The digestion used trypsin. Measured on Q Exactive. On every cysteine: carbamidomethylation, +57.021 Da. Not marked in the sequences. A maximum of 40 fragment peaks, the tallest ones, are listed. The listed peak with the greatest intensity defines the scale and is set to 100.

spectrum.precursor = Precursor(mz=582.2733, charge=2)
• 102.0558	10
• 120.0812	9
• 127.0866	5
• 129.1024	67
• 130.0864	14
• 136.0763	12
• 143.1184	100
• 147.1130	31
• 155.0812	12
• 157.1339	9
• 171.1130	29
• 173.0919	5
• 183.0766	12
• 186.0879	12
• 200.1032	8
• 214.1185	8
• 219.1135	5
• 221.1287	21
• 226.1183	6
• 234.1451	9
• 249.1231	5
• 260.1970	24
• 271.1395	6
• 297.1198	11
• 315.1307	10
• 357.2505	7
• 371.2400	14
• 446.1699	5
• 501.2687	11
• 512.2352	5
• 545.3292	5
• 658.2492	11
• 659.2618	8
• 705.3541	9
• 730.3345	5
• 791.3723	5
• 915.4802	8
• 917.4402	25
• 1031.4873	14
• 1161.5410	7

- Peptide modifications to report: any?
  Modifications to report: none.

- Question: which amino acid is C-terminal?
  Lysine, i.e. K.

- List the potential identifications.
  AQAYFAYDSK
Confidence in the match: near certain
Competing matches: n/a

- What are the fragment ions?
  147.1130 [y1] | 234.1451 [y2] | 512.2352 [y4] | 730.3345 [y6] | 200.1032 [b2] | 271.1395 [b3] | 129.1024 [y1-H2O] | 130.0864 [y1-NH3] | 183.0766 [b2-NH3] | 120.0812 [immonium F] | 136.0763 [immonium Y]

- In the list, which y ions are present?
  y1, y2, y4 and y6.

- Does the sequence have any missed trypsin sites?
  Missed sites: 0.

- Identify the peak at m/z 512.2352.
  At m/z 512.2352: y4, corresponding to the last 4 residues (YDSK), charge 1+.